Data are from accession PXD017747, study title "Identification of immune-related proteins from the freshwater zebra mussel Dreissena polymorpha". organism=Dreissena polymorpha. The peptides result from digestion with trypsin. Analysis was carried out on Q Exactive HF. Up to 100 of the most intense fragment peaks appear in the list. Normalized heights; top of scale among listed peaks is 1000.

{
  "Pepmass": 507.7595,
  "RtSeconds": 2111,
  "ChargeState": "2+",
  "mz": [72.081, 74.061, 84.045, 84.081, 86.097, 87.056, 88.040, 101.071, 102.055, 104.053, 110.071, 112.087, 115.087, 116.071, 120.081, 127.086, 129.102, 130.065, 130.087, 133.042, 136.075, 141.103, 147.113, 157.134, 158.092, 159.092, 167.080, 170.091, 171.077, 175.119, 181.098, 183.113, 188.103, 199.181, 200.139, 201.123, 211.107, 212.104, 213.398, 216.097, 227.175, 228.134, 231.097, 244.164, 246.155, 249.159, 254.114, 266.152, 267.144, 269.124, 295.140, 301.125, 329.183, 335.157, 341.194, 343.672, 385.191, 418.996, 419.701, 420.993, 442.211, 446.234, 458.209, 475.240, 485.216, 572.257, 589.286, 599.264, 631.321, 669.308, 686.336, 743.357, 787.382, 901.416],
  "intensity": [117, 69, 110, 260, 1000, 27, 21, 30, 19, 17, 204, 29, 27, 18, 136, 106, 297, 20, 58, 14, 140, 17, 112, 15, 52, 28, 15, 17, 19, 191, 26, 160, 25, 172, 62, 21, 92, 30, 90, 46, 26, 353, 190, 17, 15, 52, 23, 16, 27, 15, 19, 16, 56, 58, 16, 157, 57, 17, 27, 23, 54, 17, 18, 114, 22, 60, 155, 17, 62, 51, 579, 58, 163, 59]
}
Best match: LNTPNGGWR
Est. probability: 99%
Close rivals: none
Molecular formula: C44H67N15O13; Error: +0.2 ppm; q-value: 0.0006; Protein match: Large ribosomal subunit protein uL30 (DPMN_069956, A0A9D3Z553); Observed mass: 1013.504 Da; Order not shown by the fragments: L1-N2, G6-W8
Matched peaks: 74.061 (immonium T), 86.097 (immonium L/I), 87.056 (immonium N), 112.087 (immonium R-NH3), 158.092 (y1-NH3), 159.092 (immonium W), 175.119 (y1), 188.103 (NT-CO internal), 200.139 (a2), 211.107 (b2-NH3), 212.104 (PN internal), 216.097 (NT internal), 228.134 (b2), 269.124 (PNG internal), 329.183 (b3), 335.157 (y6-NH3 2+), 343.672 (y6 2+), 385.191 (y7-H2O 2+), 442.211 (y8-H2O 2+), 458.209 (y4-NH3), 475.240 (y4), 572.257 (y5-NH3), 589.286 (y5), 669.308 (y6-NH3), 686.336 (y6), 787.382 (y7)